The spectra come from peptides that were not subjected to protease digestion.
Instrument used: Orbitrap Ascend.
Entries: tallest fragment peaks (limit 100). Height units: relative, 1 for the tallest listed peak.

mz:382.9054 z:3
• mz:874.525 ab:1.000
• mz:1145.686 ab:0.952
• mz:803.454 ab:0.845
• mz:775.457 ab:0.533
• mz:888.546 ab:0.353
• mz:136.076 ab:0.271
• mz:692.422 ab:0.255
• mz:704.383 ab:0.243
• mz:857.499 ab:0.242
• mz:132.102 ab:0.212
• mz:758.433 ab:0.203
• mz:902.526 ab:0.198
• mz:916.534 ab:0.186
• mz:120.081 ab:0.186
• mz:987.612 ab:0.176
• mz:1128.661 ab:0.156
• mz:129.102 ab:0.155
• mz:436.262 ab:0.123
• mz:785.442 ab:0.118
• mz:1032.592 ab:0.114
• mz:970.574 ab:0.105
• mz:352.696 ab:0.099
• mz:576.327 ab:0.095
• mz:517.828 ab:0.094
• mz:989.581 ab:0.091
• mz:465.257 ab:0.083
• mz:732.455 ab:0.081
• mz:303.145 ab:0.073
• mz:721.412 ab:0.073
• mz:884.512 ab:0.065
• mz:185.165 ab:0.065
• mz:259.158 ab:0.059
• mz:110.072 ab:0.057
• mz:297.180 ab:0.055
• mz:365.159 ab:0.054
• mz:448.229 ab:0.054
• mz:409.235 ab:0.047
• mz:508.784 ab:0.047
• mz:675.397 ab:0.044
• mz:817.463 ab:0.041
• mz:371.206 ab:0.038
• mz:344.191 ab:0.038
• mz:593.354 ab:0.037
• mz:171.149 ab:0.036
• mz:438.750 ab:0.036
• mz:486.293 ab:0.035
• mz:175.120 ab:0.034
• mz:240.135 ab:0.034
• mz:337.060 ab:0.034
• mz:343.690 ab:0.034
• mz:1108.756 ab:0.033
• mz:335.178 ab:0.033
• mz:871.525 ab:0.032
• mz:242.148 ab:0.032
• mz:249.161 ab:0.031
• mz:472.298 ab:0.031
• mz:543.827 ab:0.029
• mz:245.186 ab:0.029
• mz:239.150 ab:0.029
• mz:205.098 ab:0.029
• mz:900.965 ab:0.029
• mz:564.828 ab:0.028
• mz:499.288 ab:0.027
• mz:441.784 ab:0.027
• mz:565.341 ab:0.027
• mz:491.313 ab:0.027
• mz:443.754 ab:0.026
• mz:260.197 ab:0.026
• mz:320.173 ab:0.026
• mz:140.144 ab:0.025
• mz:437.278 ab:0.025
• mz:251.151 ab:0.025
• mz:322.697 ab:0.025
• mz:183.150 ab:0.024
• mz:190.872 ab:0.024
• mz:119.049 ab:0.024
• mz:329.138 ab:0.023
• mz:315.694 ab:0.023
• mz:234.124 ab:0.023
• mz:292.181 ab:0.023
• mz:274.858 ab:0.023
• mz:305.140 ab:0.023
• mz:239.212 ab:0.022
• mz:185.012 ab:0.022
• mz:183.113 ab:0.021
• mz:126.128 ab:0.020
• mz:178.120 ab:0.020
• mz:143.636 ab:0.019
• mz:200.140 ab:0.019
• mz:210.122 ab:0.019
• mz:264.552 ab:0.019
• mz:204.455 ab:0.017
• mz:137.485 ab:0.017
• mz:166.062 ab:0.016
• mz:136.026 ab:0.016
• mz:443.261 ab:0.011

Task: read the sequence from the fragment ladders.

Charge 3+ and m/z 382.9054 put the neutral mass of the precursor at 1145.694 Da.

For the b series, read from the N-terminus and start from a proton (1.007):
b2 320.173: +319.166 = a gap, perhaps R + Y
b3 448.229: +128.056 = Q
b4 576.327: +128.098 = K
b5 704.383: +128.056 = Q
b6 803.454: +99.071 = V
b7 902.526: +99.072 = V
Taking water and the last b ion from MH+ leaves 226.17 = possibly L/I + L/I

From these steps alone: [gap 319.166]QKQVV[gap 226.17].

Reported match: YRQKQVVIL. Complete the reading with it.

YR accounts for the 319.166 gap (calc. 319.164).
IL accounts for the 226.17 gap (calc. 226.168).
Whole peptide: calculated 1145.692 Da, measured 1145.694.

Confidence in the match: 0.99
Interpreted peaks: 132.102 y1 | 136.076 Y immonium | 245.186 y2 | 292.181 a2 | 303.145 b2-17 | 320.173 b2 | 343.690 b5-18^2 | 352.696 b5^2 | 448.229 b3 | 576.327 b4 | 704.383 b5 | 775.457 a6 | 785.442 b6-18 | 803.454 b6 | 874.525 a7 | 884.512 b7-18 | 902.526 b7